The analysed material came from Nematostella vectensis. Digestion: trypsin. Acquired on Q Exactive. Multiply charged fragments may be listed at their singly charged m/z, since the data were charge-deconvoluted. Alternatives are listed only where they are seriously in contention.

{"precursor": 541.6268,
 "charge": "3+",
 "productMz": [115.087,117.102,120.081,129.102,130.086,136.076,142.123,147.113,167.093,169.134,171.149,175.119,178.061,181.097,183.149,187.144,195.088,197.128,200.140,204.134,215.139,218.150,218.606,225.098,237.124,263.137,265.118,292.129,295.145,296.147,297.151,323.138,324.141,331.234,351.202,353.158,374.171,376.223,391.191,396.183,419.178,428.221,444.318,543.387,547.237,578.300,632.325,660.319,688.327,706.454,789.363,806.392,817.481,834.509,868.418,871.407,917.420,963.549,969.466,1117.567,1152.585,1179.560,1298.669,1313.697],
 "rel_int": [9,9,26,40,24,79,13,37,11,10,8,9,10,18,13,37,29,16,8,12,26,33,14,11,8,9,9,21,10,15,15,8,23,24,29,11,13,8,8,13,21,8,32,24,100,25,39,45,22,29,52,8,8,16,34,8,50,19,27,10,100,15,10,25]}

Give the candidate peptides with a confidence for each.
GHSHQLEQYVLLAK, probability 99%

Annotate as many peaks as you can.
147.113,y1
218.150,y2
331.234,y3
444.318,y4
543.387,y5
706.454,y6
834.509,y7
963.549,y8
195.088,b2
419.178,b4
547.237,b5
660.319,b6
789.363,b7
917.420,b8
1179.560,b10
129.102,y1-H2O
130.086,y1-NH3
200.140,y2-H2O
817.481,y7-NH3
265.118,b5-H2O 2+
167.093,a2
632.325,a6
225.098,HS internal
263.137,YV internal
292.129,QY internal
353.158,SHQ internal
376.223,YVL internal
136.076,Imm-Y

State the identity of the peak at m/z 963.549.
Identity of m/z 963.549: y8 - the last 8 residues (EQYVLLAK), charge 1+.

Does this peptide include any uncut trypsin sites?
No missed cleavages.

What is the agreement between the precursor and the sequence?
Calculated m/z: 541.6265; error: +0.6 ppm.